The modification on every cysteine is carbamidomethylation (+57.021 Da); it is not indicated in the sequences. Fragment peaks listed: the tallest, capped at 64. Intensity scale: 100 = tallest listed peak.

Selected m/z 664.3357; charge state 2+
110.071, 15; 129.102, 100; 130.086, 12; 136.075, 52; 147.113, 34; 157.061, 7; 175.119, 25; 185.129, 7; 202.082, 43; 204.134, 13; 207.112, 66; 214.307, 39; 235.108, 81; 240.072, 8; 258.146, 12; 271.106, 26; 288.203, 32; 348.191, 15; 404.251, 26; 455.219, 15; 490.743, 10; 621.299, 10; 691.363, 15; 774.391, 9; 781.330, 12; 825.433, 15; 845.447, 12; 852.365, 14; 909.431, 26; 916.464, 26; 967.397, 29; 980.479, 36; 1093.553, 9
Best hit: AYIAAM(+15.99)DTAKEK (prob. 0.90)
PTMs: oxidation on M6 | Elemental formula: C57H94N14O20S | Explained intensity: 61% | From protein: 14-3-3 domain-containing protein (DPMN_189858, A0A9D4IB75) | Protein positions: 155-166 | Protein's organism: Dreissena polymorpha | Observed mass: 1326.657 Da
Peaks accounted for: 147.113 = y(1)+, 404.251 = y(3)+, 691.363 = y(6)+, 909.431 = y(8)+, 455.219 = y(8)++, 980.479 = y(9)+, 490.743 = y(9)++, 1093.553 = y(10)+, 235.108 = b(2)+, 348.191 = b(3)+, 129.102 = y(1)-H2O+, 130.086 = y(1)-NH3+, 258.146 = y(2)-H2O+, 207.112 = a(2)+, 185.129 = internal IA, 136.075 = imm(Y)

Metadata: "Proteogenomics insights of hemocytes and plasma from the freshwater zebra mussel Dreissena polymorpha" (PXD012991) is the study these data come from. This one is from Dreissena polymorpha. Proteolytic enzyme: trypsin. Measurements were performed with Q Exactive as the instrument.